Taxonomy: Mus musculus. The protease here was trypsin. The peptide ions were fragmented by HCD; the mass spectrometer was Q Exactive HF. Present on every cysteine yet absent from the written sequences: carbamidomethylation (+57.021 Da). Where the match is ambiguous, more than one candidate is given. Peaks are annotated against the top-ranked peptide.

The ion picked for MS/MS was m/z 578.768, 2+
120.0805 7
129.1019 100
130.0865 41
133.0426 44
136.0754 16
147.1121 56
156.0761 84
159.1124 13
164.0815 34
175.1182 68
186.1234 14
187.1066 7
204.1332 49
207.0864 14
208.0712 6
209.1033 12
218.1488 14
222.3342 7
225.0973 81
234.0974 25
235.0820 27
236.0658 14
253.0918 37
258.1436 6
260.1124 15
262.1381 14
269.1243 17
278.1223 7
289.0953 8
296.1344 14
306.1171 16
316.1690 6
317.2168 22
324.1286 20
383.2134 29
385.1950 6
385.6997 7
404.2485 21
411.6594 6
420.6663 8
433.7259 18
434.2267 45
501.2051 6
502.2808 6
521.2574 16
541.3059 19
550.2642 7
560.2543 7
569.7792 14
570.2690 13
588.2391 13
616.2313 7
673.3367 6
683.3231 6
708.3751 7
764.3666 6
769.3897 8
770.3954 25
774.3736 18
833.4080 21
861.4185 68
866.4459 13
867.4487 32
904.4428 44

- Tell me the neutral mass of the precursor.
  That works out to 1155.521 Da: (m/z − 1.00728) × 2.

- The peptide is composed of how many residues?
  10 residues long.

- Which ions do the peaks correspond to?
  147.1121 (y1 +K) | 204.1332 (y2 +G) | 317.2168 (y3 +L) | 404.2485 (y4 +S) | 541.3059 (y5 +H) | 833.4080 (y7 +YE) | 904.4428 (y8 +A) | 521.2574 (y9^2 +H) | 253.0918 (b2 +N(+0.98)H) | 324.1286 (b3 +A) | 616.2313 (b5 +YE) | 420.6663 (b7^2 +HS) | 129.1019 (y1-H2O) | 130.0865 (y1-NH3) | 186.1234 (y2-H2O) | 187.1066 (y2-NH3) | 235.0820 (b2-H2O) | 236.0658 (b2-NH3) | 306.1171 (b3-H2O) | 411.6594 (b7-H2O^2) | 225.0973 (a2) | 296.1344 (a3) | 588.2391 (a5) | 258.1436 (int SLG) | 501.2051 (int HAYE) | 136.0754 (imm Y)

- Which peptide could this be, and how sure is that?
  - N(+0.98)HAYEHSLGK: firm

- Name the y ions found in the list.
  y1, y2, y3, y4, y5, y7, y8 and y9.